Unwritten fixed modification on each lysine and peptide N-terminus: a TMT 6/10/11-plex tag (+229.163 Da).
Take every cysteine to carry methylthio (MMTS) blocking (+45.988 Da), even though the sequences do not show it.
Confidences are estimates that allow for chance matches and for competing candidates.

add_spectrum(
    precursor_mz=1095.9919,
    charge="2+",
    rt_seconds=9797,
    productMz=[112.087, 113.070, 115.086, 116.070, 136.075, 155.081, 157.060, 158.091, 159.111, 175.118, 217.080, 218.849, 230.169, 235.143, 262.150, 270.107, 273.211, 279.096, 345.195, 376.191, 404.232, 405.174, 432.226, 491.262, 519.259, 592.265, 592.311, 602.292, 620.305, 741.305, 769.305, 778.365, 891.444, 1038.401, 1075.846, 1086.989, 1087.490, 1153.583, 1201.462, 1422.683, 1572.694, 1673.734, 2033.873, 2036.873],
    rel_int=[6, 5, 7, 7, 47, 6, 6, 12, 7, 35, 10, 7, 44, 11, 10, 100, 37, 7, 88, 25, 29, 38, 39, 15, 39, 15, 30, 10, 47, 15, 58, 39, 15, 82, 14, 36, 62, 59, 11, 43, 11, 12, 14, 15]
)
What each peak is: internal PGD at 270.107, b1 at 345.195, b8 at 1038.401, precursor-H2O²⁺ isotope at 1087.490, y10 at 1153.583, b5 at 769.305, imm. Y at 136.075, b4 at 620.305, whole tag at 230.169, y13 at 1422.683, b3 at 519.259, b2 at 432.226, y7 at 778.365, precursor-H2O²⁺ at 1086.989, y1 at 175.118, a4 at 592.311, a2 at 404.232, y3 at 376.191, a3 at 491.262, y8 at 891.444, a5 at 741.305, y5 at 592.265, y1-NH3 at 158.091, b9 at 1201.462, y2 at 262.150, internal SE at 217.080, b4-H2O at 602.292, internal DY at 279.096, imm. R-NH3 at 112.087, internal PG at 155.081
Peptide candidates: {"DSSTCPGDYVLSVSENSR": "99%"}
PTMs: only the fixed ones; Elemental formula: C86[13C]4H144N23[15N]O35S2; Precursor error: -3.6 ppm; Cleavages seen: 13 of 17; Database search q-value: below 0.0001; Precursor neutral mass: 2189.969 Da; Order not fixed by the main ion series: P6-D8, S12-V13, S14-E15

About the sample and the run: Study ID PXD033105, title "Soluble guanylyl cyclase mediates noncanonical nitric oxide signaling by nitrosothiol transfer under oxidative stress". Organisms in this study: Mus musculus and Rattus norvegicus. Proteolytic enzyme: trypsin. The measurements were made on Q Exactive HF.